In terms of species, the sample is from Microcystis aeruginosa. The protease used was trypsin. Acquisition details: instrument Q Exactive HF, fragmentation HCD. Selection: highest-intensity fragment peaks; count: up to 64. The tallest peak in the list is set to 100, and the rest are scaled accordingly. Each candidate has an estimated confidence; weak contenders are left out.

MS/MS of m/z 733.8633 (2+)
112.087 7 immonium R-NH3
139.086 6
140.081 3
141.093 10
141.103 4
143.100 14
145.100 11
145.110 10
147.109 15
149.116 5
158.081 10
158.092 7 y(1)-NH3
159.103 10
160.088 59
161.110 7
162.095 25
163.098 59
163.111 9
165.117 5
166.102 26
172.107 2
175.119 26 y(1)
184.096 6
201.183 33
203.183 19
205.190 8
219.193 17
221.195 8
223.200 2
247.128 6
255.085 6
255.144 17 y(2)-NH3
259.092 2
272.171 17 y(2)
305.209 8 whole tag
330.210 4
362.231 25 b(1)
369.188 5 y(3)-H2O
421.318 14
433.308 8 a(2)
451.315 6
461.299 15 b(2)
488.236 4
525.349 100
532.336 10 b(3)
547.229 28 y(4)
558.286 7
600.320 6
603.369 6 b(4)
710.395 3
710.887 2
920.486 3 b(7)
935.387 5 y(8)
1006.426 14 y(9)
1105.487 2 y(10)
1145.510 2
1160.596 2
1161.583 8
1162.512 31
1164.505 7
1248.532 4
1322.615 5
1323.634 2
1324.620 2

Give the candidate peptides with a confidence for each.
1. [iTRAQ8plex]-GVAATTDC[Carbamidomethyl]N[Deamidated]PR	very strong

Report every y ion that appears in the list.
y1, y2, y4, y8, y9 and y10.

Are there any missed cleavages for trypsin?
Count: 0.

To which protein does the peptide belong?
Phosphoribosylformylglycinamidine synthase subunit PurL (purL, B0JV28), residues 460 to 470.